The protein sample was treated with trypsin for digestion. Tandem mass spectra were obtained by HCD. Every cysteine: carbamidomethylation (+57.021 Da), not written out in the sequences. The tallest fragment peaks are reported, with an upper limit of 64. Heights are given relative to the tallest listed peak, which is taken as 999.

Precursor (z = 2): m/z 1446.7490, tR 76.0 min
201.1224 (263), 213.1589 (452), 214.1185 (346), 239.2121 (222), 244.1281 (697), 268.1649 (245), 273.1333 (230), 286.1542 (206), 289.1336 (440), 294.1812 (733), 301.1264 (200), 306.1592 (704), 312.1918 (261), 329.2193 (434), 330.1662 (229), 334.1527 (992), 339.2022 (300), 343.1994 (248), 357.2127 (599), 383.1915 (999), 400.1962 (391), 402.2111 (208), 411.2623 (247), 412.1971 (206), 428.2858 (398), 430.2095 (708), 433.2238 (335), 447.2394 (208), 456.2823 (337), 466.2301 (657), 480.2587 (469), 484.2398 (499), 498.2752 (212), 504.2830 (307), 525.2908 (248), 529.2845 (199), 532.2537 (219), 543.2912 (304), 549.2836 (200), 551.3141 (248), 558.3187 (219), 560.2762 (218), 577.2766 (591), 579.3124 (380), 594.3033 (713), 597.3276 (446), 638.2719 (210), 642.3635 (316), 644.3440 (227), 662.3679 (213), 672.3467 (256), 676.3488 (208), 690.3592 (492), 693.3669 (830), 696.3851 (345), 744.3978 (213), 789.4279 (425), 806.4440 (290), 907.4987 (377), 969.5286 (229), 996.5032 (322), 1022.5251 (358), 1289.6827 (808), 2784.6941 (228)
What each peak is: 294.1812 y2+ +FK, 480.2587 y3+ +W, 594.3033 y4+ +N, 693.3669 y5+ +V, 806.4440 y6+ +I, 907.4987 y7+ +T, 1022.5251 y8+ +D, 1289.6827 y11+ +PGI, 213.1589 b2+ +VL, 357.2127 b4+ +SG, 456.2823 b5+ +V, 642.3635 b6+ +W, 789.4279 b7+ +F, 577.2766 y4-NH3+, 676.3488 y5-NH3+, 339.2022 b4-H2O+, 329.2193 a4+, 428.2858 a5+, 214.1185 internal GGV, 244.1281 internal SGV, 268.1649 internal PGI, 330.1662 internal IDT, 383.1915 internal PGID, 400.1962 internal VNW, 430.2095 internal SGVW, 433.2238 internal VWF, 447.2394 internal WFL, 484.2398 internal PGIDT
Top hit: VLSGVWFLSTGGVEGNPGIDTIVNWFK
How sure: high, 99%
Modified residues: none | Mass error: -0.8 ppm | Share of listed intensity explained: 55% | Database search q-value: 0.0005 | Neutral mass: 2891.483 Da | Residues whose order the peaks leave open: V1-L2, S3-G4, L8-N16, P17-I19, F26-K27